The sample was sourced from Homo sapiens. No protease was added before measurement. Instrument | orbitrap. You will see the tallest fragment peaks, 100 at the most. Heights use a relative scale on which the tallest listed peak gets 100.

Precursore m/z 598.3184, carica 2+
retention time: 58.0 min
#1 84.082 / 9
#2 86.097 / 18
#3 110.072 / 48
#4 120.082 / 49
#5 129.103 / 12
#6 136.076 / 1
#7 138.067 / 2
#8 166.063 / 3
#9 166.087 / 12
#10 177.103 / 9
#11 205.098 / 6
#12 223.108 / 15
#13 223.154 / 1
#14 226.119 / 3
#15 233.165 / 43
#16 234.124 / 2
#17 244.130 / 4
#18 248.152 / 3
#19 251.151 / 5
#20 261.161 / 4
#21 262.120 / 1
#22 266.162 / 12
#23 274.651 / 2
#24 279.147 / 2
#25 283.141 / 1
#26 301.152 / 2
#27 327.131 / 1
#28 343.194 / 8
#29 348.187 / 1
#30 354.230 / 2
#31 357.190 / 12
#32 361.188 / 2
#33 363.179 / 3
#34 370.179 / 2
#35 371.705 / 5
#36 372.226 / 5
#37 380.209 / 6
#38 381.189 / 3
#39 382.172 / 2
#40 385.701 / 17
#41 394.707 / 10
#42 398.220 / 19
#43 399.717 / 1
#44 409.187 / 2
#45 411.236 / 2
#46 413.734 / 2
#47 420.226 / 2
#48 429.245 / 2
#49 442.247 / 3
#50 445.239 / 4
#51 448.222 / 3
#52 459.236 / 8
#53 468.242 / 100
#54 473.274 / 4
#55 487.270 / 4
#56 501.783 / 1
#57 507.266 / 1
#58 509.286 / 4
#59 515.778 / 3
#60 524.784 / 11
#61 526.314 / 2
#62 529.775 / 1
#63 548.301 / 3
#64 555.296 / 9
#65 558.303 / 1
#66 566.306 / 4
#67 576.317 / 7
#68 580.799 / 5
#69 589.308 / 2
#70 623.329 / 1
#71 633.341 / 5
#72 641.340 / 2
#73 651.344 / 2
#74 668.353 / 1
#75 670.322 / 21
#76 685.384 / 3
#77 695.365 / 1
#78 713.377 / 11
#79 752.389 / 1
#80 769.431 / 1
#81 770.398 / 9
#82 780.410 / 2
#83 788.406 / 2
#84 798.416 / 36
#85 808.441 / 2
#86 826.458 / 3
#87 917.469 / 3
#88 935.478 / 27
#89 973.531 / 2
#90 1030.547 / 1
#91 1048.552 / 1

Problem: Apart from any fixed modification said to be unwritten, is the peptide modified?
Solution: Modifications to report: none.

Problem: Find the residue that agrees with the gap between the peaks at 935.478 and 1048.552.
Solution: The peaks are 113.074 apart, matching leucine or isoleucine (L/I) with residue mass 113.084.

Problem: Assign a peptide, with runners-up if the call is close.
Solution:
- FIHKDKGFGF - 99%

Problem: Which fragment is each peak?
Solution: 468.24 is y8 2+, 120.08 is Imm-F, 110.07 is Imm-H, 233.17 is a2, 798.42 is y7, 935.48 is y8, 670.32 is y6, 398.22 is b3, 86.10 is Imm-L/I, 223.11 is y2, 266.16 is internal HK, 166.09 is y1, 524.78 is y9 2+, 84.08 is Imm-K-NH3, 555.30 is y5, 459.24 is y8-H2O 2+, 380.21 is b3-H2O, 205.10 is y2-H2O, 251.15 is internal IH, 372.23 is internal KDK, 261.16 is b2, 509.29 is b4-NH3, 487.27 is b8 2+, 244.13 is internal KD, 917.47 is y8-H2O, 515.78 is b9 2+, 381.19 is internal HKD, 826.46 is b7, 448.22 is internal DKGF, 780.41 is y7-H2O, 641.34 is b5, 370.18 is y3, 413.73 is b7 2+, 589.31 is parent-H2O 2+, 526.31 is b4, 429.25 is internal KDKG, 808.44 is b7-H2O, 973.53 is b8, 301.15 is internal DKG, 409.19 is y4-H2O, 623.33 is b5-H2O, 769.43 is b6, 507.27 is b9-NH3 2+, 399.72 is y7 2+, 262.12 is internal GFG, 1048.55 is y9, 1030.55 is b9

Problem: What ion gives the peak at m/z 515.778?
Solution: That peak, m/z 515.778, is b9 2+: the first 9 residues (FIHKDKGFG), charge 2+.

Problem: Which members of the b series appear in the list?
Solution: b2, b3, b4, b5, b6, b7, b8 and b9.